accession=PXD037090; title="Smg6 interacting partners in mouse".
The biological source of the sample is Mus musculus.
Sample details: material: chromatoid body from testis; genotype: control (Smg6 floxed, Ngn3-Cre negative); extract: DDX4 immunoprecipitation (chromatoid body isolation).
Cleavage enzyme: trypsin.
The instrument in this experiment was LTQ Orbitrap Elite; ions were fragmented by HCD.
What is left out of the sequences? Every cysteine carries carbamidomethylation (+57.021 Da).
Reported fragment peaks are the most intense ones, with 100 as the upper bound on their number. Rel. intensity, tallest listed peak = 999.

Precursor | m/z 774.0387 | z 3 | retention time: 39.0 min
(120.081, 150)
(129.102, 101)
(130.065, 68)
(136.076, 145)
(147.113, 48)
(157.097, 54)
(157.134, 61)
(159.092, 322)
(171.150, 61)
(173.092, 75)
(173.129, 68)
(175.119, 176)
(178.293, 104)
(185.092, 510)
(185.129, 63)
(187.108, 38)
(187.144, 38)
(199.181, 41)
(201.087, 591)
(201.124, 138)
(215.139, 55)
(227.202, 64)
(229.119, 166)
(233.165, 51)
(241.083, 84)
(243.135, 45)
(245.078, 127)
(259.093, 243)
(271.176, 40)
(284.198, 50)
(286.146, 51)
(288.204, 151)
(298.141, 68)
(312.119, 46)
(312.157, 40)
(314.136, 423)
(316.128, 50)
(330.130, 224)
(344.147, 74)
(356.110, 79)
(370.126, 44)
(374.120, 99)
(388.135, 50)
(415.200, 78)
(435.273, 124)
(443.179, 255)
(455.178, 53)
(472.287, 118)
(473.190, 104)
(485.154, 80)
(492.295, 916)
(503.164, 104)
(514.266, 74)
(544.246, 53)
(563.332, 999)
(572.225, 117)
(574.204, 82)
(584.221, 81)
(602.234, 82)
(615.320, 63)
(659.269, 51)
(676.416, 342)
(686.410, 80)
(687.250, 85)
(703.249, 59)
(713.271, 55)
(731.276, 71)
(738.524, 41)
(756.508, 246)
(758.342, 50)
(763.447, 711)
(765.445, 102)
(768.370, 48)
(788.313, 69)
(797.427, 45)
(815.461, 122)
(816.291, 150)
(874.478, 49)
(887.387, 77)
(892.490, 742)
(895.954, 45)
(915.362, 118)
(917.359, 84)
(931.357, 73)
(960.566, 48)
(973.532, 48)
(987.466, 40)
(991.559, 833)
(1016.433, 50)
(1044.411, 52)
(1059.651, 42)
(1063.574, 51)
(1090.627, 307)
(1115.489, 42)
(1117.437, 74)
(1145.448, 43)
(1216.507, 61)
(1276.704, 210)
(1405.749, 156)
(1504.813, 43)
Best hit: (ac)-AAEEEDEVEWVVESIAGFLR
Match confidence: high
Next best: -
PTMs: acetylation on the N-terminus
Theoretical neutral mass: 2319.0907 Da
Bonds covered: 18 of 19
From protein: Cilia- and flagella-associated protein 36 (Cfap36, Q8C6E0)
Location: 2-21
Protein's organism: Mus musculus
Neutral mass: 2319.094 Da
Residues whose order the peaks leave open: A1-A2
Assignments: imm(F) = 120.081 | a2 = 157.097 | internal-IA-CO = 157.134 | imm(W) = 159.092 | internal-AE-CO = 173.092 | internal-SI-CO = 173.129 | y1 = 175.119 | b2 = 185.092 | internal-IA = 185.129 | internal-AE = 201.087 | internal-SI = 201.124 | internal-EV = 229.119 | internal-EE-H2O = 241.083 | internal-ED = 245.078 | internal-EE = 259.093 | y2-NH3 = 271.176 | y2 = 288.204 | internal-AEE-H2O = 312.119 | b3 = 314.136 | internal-EW = 316.128 | internal-AEE = 330.130 | internal-DEV = 344.147 | internal-EED-H2O = 356.110 | internal-EEE-H2O = 370.126 | internal-EED = 374.120 | internal-EEE = 388.135 | internal-VEW = 415.200 | y3 = 435.273 | b4 = 443.179 | internal-EDEV = 473.190 | y4 = 492.295 | internal-EEED = 503.164 | internal-VEWV = 514.266 | y5 = 563.332 | b5 = 572.225 | y6 = 676.416 | b6 = 687.250 | y7 = 763.447 | p-NH3+++ = 768.370 | b7 = 816.291 | y8-H2O = 874.478 | y8 = 892.490 | b8 = 915.362 | y9 = 991.559 | b9 = 1044.411 | y10 = 1090.627 | y11 = 1276.704 | y12 = 1405.749 | y13 = 1504.813